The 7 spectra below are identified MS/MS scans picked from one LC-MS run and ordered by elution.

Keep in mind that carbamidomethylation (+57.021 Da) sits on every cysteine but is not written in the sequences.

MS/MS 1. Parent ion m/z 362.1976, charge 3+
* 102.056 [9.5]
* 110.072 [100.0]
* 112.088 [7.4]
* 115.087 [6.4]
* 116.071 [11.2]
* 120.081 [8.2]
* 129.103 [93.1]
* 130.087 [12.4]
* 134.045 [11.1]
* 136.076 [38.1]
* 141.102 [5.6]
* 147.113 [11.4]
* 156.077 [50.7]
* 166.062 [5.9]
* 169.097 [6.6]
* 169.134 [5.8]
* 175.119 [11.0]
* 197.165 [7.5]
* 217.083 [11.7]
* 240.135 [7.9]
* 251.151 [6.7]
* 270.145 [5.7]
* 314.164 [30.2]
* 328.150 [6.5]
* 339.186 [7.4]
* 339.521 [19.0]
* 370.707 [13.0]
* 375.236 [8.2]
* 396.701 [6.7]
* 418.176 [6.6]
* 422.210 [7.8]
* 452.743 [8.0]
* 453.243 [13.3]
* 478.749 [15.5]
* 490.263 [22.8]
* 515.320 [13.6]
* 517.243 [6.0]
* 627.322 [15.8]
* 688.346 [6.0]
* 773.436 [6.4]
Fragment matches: [(375.24, "y3 +RLS"), (490.26, "y4 +D"), (627.32, "y5 +H"), (314.16, "y5^2"), (370.71, "y6^2 +L"), (478.75, "y8^2 +TD"), (328.15, "b3-17"), (110.07, "imm. H"), (112.09, "imm. R-17")]
Possible sequences:
#1 KTDLHDRLS (prob. 0.99)

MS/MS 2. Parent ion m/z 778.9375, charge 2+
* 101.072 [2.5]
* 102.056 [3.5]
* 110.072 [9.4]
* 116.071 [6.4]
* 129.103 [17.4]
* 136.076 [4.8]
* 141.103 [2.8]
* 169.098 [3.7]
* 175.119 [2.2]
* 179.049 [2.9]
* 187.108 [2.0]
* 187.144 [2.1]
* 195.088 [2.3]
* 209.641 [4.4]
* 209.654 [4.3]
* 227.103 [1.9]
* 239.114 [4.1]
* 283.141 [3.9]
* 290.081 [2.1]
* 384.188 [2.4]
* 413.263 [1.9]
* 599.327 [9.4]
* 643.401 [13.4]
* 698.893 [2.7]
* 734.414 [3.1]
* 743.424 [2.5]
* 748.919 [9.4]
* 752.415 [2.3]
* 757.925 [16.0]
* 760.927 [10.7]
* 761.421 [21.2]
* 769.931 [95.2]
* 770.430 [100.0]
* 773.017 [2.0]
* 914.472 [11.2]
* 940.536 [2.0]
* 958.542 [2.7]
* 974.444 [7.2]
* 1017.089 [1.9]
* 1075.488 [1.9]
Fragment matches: [(643.40, "y6"), (958.54, "y9 +ISD"), (413.26, "b3 +KQR"), (599.33, "b5 +AD"), (914.47, "b8 +ISD"), (698.89, "b12^2"), (734.41, "b13^2 +A"), (940.54, "y9-18"), (769.93, "precursor-18^2"), (770.43, "precursor-17^2"), (101.07, "imm. Q")]
Possible sequences:
#1 KQRADISDRLGRAA (prob. 0.90)

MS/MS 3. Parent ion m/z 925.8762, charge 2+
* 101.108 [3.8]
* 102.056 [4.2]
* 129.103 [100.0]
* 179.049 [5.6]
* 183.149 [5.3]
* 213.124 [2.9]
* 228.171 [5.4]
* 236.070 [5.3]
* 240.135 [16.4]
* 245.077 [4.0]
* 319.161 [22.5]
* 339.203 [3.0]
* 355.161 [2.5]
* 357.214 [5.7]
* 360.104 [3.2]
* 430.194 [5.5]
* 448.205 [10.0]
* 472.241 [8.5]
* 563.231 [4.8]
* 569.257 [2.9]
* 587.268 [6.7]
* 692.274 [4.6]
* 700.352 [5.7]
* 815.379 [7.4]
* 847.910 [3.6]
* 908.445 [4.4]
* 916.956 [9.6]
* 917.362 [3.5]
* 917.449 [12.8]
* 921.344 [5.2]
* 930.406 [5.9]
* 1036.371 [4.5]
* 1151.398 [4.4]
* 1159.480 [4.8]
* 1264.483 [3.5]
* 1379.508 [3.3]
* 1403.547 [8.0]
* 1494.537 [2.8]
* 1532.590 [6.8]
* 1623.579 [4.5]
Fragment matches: [(319.16, "y3 +KGD"), (448.21, "y4 +E"), (563.23, "y5 +D"), (692.27, "y6 +E"), (921.34, "y8 +ND"), (1036.37, "y9 +D"), (1151.40, "y10 +D"), (1264.48, "y11 +L"), (1379.51, "y12 +D"), (1494.54, "y13 +D"), (1623.58, "y14 +E"), (228.17, "b2 +KV"), (357.21, "b3 +E"), (472.24, "b4 +D"), (587.27, "b5 +D"), (700.35, "b6 +L"), (815.38, "b7 +D"), (930.41, "b8 +D"), (1159.48, "b10 +ND"), (1403.55, "b12 +ED"), (1532.59, "b13 +E"), (430.19, "y4-18"), (339.20, "b3-18"), (569.26, "b5-18"), (101.11, "a1"), (917.36, "precursor-17^2"), (245.08, "ED internal"), (360.10, "EDD internal"), (102.06, "imm. E")]
Possible sequences:
#1 KVEDDLDDNDEDEKGD (prob. 0.99)

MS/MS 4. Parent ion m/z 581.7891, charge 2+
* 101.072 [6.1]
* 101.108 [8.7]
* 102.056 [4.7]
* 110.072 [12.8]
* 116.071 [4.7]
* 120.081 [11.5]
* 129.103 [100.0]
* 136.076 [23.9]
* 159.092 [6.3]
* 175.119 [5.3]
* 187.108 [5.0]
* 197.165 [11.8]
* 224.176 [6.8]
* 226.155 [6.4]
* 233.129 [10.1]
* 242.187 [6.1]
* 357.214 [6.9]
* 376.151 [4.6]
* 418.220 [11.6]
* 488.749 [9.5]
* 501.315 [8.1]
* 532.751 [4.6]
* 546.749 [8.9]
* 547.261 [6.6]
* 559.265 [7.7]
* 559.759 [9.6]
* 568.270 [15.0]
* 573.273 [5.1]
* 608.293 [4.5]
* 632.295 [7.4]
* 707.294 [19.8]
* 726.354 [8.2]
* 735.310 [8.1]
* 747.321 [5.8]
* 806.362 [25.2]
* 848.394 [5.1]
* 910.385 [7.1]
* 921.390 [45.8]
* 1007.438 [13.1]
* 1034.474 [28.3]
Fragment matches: [(418.22, "y3 +GRW"), (547.26, "y4 +E"), (707.29, "y5 +C"), (806.36, "y6 +V"), (921.39, "y7 +D"), (1034.47, "y8 +L"), (242.19, "b2 +KL"), (357.21, "b3 +D"), (224.18, "b2-18"), (101.11, "a1"), (573.27, "precursor-17^2"), (102.06, "imm. E"), (159.09, "imm. W")]
Possible sequences:
#1 KLDVCEGRW (prob. 0.99)

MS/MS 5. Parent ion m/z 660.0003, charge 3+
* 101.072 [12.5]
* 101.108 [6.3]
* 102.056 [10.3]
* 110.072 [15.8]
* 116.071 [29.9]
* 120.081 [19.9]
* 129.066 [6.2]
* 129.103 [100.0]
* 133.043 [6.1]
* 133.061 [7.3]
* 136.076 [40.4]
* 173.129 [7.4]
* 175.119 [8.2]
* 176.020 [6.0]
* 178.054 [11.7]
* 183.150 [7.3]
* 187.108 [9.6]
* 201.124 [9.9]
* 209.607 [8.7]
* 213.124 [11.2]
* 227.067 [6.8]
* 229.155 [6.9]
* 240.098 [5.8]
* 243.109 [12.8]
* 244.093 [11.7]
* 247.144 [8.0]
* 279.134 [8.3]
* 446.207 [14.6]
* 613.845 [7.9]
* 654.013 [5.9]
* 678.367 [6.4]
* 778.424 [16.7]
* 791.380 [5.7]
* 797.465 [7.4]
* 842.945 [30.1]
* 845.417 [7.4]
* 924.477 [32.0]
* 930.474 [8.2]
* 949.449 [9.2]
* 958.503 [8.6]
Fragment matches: [(116.07, "y1 +P"), (791.38, "y6"), (949.45, "y8 +SA"), (930.47, "b9"), (101.11, "a1"), (101.07, "imm. Q"), (102.06, "imm. E"), (133.04, "imm. C(cam)"), (136.08, "imm. Y")]
Possible sequences:
#1 KCVELSVGGVSAYRQNNP (prob. 0.90)

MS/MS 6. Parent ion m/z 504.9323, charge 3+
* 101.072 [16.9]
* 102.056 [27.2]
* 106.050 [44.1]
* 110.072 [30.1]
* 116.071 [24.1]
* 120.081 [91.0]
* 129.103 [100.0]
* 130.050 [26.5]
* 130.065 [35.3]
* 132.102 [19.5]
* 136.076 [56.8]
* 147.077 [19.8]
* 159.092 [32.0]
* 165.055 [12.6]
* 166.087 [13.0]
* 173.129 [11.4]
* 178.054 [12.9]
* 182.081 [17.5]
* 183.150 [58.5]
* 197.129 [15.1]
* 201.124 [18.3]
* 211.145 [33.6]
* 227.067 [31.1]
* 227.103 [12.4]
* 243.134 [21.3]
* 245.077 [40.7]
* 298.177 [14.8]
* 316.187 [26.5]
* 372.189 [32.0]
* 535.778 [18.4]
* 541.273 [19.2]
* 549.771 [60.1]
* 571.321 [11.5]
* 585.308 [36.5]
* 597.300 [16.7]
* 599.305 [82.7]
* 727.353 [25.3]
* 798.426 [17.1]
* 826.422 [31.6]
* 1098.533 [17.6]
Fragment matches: [(106.05, "y1 +S"), (316.19, "y3 +PL"), (372.19, "b3 +KQD"), (1098.53, "b9"), (549.77, "b9^2"), (599.31, "b10^2 +V"), (201.12, "y2-18"), (298.18, "y3-18"), (541.27, "PRTGE internal"), (727.35, "PRTGEW internal"), (101.07, "imm. Q"), (102.06, "imm. E"), (159.09, "imm. W")]
Possible sequences:
#1 KQDPRTGEWVPLS (prob. 0.90)

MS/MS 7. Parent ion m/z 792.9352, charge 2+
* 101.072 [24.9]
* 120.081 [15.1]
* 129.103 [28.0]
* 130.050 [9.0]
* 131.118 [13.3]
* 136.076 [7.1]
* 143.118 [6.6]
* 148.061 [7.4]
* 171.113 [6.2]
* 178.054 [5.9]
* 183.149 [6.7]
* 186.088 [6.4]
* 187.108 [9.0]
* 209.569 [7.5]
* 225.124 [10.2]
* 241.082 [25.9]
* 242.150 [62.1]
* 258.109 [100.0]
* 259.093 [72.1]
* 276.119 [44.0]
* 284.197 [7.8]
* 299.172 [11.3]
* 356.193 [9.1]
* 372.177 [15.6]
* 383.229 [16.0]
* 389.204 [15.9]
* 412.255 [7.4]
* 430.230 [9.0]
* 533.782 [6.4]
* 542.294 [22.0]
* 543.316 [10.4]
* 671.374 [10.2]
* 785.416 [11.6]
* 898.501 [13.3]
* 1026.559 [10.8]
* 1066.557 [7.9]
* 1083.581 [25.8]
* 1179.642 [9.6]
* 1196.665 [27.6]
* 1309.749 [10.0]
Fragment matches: [(148.06, "y1 +E"), (276.12, "y2 +Q"), (389.20, "y3 +L"), (430.23, "b4"), (543.32, "b5 +L"), (671.37, "b6 +Q"), (785.42, "b7 +N"), (898.50, "b8 +L"), (1026.56, "b9 +Q"), (1083.58, "b10 +G"), (542.29, "b10^2"), (1196.67, "b11 +L"), (1309.75, "b12 +L"), (130.05, "y1-18"), (258.11, "y2-18"), (259.09, "y2-17"), (372.18, "y3-17"), (1066.56, "b10-17"), (533.78, "b10-17^2"), (1179.64, "b11-17"), (143.12, "GL-28 internal"), (171.11, "GL internal"), (186.09, "QG internal"), (187.11, "SV internal"), (242.15, "LQ internal"), (284.20, "GLL internal"), (299.17, "LQG internal"), (356.19, "LQN internal"), (412.26, "LQGL internal"), (101.07, "imm. Q")]
Possible sequences:
#1 KSVDLQNLQGLLQE (prob. 0.99)

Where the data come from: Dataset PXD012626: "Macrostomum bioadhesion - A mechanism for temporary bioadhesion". The analysed material came from Macrostomum lignano. Experimental condition: strain: DV1; material: tail tissue; extract: deglycosylated. The peptides come from proteins digested with Lys-N. Acquired on Q Exactive with HCD.